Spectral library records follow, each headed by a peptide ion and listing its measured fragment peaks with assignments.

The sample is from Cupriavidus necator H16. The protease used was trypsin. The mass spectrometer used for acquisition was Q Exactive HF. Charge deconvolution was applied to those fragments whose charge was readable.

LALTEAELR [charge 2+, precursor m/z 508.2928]
101.46[2]
102.06[4] [Imm-E]
110.07[5]
115.09[3]
116.07[3]
142.12[7]
152.11[3]
157.13[100] [a_2]
158.09[7] [y_1-NH3]
169.13[3]
175.12[30] [y_1]
185.13[91] [b_2]
187.14[13] [internal LT-CO]
196.67[2]
197.13[7] [internal LT-H2O]
200.52[2]
201.09[3] [internal EA]
210.34[14]
213.09[3] [internal TE-H2O]
215.14[14] [internal LT]
231.10[7] [internal TE]
253.19[4]
271.18[8] [y_2-NH3]
286.18[5] [internal ALT]
288.20[36] [y_2]
298.21[5] [b_3]
326.17[3]
417.25[4] [y_3]
431.18[2]
488.28[30] [y_4]
617.33[33] [y_5]
674.34[3]
718.37[66] [y_6]
728.36[5]
814.46[3]
831.46[48] [y_7]
902.50[23] [y_8]
Match confidence: near certain

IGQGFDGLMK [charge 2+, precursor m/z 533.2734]
101.07[47] [Imm-Q]
110.07[12]
120.08[100] [Imm-F]
129.10[50] [y_1-H2O]
130.09[23] [y_1-NH3]
136.08[11]
143.12[13] [a_2]
147.11[35] [y_1]
169.06[10]
171.11[18] [b_2]
175.12[13]
186.09[9] [internal GQ]
210.06[49]
210.09[14]
278.15[15] [y_2]
305.22[16]
387.73[9]
447.32[8]
448.26[18] [y_4]
488.18[11]
767.37[12] [y_7]
952.45[18] [y_9]
Match confidence: near certain

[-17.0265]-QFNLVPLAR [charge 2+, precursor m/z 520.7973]
120.08[9] [Imm-F]
133.09[3]
149.04[4]
158.09[5] [y_1-NH3]
163.67[3]
167.06[8]
175.12[26] [y_1]
183.15[9] [internal PL-CO]
185.16[4]
200.14[6]
211.14[7] [internal PL]
229.13[5] [y_2-NH3]
231.11[24] [a_2]
259.11[21] [b_2]
282.18[5] [internal PLA]
299.06[23]
345.16[4] [a_3]
373.15[100] [b_3]
392.92[3]
417.23[3]
428.39[3]
439.27[9] [y_4-NH3]
441.21[3]
456.29[99] [y_4]
458.24[13] [a_4]
486.24[9] [b_4]
540.29[3]
555.36[20] [y_5]
668.45[4] [y_6]
700.13[3]
Match confidence: near certain